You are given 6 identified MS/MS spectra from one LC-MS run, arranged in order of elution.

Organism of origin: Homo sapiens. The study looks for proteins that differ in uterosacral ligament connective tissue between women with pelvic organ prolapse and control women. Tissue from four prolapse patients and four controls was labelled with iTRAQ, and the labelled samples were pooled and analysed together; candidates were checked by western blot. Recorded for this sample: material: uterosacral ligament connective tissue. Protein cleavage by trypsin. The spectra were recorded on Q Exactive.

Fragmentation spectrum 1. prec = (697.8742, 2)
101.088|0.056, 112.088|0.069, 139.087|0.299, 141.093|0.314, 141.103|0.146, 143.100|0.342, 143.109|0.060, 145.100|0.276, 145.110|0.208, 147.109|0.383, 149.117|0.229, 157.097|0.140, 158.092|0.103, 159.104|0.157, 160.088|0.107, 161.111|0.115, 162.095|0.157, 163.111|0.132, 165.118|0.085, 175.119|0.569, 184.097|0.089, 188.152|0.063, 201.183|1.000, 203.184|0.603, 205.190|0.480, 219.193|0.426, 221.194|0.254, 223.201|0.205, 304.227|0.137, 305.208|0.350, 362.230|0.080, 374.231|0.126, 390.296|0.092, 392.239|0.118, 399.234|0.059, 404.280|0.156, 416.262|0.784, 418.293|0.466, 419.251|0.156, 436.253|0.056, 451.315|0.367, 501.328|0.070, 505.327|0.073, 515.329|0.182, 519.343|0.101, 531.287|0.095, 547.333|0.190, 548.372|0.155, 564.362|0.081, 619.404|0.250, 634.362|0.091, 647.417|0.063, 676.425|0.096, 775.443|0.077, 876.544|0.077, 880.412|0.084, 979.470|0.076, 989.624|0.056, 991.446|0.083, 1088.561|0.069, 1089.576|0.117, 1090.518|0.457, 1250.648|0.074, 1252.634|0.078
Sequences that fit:
#1 (+304.21)-SLETEN(+0.98)AGLR, 0.99
Fragment ions: 112.088 immonium R-NH3; 158.092 y1-NH3+; 175.119 y1+; 392.239 b1+; 399.234 y4-NH3+; 416.262 y4+; 505.327 b2+; 531.287 y5+; 634.362 b3+; 979.470 b6+; 1090.518 b8-NH3+

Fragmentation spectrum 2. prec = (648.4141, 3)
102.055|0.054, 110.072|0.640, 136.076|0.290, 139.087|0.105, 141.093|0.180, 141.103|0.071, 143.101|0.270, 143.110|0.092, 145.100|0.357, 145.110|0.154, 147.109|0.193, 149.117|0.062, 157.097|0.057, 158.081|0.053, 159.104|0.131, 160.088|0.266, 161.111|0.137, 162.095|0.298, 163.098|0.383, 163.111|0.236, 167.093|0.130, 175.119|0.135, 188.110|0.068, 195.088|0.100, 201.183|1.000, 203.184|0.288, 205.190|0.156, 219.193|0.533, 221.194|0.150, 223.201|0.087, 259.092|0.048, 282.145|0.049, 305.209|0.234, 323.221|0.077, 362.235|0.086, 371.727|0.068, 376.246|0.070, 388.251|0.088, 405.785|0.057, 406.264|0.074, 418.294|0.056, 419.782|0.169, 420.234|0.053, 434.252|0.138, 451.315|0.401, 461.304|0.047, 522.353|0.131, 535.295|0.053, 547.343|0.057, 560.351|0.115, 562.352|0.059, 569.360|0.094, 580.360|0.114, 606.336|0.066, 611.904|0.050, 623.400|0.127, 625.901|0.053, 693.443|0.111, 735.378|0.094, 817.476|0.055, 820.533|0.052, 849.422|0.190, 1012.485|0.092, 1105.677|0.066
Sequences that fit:
#1 (+304.21)-TK(+304.21)PTTIIEK(+304.21), 0.90
Fragment ions: 102.055 immonium E; 406.264 b1+; 419.782 b2++; 451.315 y1+; 560.351 b5-H2O++; 562.352 y2-H2O+; 569.360 b5++; 580.360 y2+; 625.901 b6++; 693.443 y3+; 1105.677 y7+

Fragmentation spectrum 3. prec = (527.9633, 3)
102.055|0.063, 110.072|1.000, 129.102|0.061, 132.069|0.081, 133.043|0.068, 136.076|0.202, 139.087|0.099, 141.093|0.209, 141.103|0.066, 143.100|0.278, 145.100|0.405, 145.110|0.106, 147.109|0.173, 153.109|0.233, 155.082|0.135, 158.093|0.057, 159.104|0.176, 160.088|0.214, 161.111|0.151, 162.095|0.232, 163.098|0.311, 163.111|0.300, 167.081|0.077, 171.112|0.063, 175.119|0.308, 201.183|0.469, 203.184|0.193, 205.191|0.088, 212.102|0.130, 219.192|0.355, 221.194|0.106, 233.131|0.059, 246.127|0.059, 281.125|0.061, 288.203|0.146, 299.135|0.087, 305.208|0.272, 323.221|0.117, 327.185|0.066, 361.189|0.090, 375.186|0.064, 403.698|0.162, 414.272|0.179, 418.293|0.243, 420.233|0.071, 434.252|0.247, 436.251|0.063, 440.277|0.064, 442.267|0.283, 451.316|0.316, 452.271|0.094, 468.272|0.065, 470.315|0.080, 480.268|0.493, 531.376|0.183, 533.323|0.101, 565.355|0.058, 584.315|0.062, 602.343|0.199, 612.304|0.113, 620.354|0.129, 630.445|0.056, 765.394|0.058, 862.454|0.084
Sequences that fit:
#1 (+304.21)-EVSVPGLDPAHR selected as M+1, 0.99
Fragment ions: 102.055 immonium E; 110.072 immonium H; 158.093 y1-NH3+; 175.119 y1+; 434.252 b1+; 480.268 y4+; 533.323 b2+; 602.343 b3-H2O+; 620.354 b3+; 765.394 y7+; 862.454 y8+

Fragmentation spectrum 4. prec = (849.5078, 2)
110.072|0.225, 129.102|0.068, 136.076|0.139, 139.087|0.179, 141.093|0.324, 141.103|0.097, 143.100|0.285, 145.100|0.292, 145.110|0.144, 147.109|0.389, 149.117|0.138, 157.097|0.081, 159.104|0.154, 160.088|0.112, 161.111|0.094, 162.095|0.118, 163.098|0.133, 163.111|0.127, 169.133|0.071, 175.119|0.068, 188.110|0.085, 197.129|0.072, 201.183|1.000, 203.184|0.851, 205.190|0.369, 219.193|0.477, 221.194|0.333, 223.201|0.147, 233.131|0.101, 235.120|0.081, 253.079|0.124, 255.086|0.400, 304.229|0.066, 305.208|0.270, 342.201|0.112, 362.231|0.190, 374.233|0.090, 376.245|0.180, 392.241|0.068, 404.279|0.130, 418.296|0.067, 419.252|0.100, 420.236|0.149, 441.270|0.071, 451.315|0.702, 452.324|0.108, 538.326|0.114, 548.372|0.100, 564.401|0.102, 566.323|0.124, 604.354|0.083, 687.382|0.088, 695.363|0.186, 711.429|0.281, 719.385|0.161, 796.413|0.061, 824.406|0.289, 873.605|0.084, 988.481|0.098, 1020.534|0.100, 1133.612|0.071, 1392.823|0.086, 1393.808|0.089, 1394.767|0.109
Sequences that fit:
#1 (+304.21)-GGFEEPVLLK(+304.21) selected as M+1, 0.99
Fragment ions: 362.231 b1+; 419.252 b2+; 451.315 y1+; 538.326 a3+; 564.401 y2+; 566.323 b3+; 695.363 b4+; 796.413 a5+; 824.406 b5+; 873.605 y5+; 1020.534 b7+; 1133.612 b8+

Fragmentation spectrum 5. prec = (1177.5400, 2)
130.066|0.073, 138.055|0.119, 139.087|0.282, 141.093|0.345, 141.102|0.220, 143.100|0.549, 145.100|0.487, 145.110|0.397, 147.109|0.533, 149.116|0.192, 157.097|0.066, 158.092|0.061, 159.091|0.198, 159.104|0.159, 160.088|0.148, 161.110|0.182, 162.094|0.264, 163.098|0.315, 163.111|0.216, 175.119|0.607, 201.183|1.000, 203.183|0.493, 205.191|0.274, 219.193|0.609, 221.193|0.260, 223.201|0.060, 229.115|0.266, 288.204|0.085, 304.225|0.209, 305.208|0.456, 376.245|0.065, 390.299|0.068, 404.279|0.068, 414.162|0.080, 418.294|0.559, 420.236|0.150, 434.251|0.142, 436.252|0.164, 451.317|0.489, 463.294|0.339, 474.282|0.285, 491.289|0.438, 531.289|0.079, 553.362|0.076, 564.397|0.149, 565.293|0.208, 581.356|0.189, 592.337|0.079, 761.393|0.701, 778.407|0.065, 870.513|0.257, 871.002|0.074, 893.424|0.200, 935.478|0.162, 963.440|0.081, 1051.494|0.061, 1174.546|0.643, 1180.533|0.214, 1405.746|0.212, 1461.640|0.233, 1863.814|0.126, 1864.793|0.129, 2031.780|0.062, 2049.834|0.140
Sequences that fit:
#1 (+304.21)-WTGEDSAEPNSDSAEWIR, 0.99
Fragment ions: 158.092 y1-NH3+; 159.091 immonium W; 175.119 y1+; 288.204 y2+; 414.162 internal PNSD; 463.294 a1+; 474.282 y3+; 491.289 b1+; 592.337 b2+; 761.393 y6+; 778.407 b4+; 893.424 b5+; 963.440 y8+; 1051.494 b7+; 1174.546 y10+; 1180.533 b8+; 1461.640 y13+; 1863.814 y17+; 2049.834 b16-NH3+

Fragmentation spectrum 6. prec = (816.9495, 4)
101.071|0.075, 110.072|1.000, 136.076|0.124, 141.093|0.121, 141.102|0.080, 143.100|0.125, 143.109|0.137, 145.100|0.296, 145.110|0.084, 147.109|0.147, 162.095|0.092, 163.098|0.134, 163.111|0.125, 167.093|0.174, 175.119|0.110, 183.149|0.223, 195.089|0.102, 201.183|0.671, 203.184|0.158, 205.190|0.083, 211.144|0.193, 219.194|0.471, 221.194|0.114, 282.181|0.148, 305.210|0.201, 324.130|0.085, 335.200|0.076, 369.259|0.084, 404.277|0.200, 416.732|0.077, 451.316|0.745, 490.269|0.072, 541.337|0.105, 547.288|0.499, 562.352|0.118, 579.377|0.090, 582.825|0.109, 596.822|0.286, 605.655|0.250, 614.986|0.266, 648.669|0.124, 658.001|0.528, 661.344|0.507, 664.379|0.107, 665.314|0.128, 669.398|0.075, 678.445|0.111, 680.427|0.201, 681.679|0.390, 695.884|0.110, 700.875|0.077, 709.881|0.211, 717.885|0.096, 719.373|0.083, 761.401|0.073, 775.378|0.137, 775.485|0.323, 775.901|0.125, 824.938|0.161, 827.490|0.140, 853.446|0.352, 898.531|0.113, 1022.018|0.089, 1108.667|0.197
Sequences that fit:
#1 (+304.21)-K(+304.21)GETFSC(+57.02)MVGHEALPLAFTQK(+304.21) selected as M+1, 0.99
Fragment ions: 101.071 immonium Q; 110.072 immonium H; 282.181 internal ALP; 305.210 intact tag; 324.130 internal GHE; 369.259 b1++; 451.316 y1+; 562.352 y2-NH3+; 579.377 y2+; 614.986 b11+++; 658.001 b12+++; 680.427 y3+; 681.679 b13+++; 700.875 b7-H2O++; 709.881 b7++; 719.373 b14+++; 824.938 b9++; 827.490 y4+; 853.446 b10++; 898.531 y5+; 1022.018 b13++; 1108.667 y7+